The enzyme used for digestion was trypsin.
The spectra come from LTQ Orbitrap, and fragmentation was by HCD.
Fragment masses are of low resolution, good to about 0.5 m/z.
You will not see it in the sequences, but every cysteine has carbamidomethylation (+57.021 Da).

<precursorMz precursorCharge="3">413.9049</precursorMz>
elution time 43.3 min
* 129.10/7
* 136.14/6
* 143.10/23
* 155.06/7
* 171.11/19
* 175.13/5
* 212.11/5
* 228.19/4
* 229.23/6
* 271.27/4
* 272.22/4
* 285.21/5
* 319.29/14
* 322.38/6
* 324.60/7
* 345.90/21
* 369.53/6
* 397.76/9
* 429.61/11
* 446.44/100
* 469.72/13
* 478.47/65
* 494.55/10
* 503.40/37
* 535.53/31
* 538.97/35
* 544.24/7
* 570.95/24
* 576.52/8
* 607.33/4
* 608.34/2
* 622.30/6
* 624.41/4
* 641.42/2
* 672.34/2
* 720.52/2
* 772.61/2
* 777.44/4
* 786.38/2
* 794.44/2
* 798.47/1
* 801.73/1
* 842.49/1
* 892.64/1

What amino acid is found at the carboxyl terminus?
Arginine [R].

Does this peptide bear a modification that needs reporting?
The answer is yes: oxidation on M7.

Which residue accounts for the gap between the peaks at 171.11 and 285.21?
Gap: 114.10 | Match: asparagine (N) | Residue mass: 114.04

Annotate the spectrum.
175.13 -> y1 +R, 272.22 -> y2 +P, 271.27 -> y4++ +IR, 429.61 -> y7++ +GLM(+15.99), 478.47 -> y8++ +P, 319.29 -> y8+++, 535.53 -> y9++ +N, 570.95 -> y10++ +A, 171.11 -> b2 +VA, 285.21 -> b3 +N, 794.44 -> b8-H2O, 397.76 -> b8-H2O++, 143.10 -> a2 or b3++, 469.72 -> y8-NH3++ or y8-H2O++

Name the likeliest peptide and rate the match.
VANPGLM(+15.99)IRPR (0.95)

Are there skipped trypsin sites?
Count: 0.

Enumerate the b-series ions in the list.
b2 and b3.

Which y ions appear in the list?
y1, y2, y4, y7, y8, y9 and y10.

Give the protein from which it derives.
Sodium/potassium-transporting ATPase subunit beta (atp1b3b, Q9DGI4), residues 75 to 85.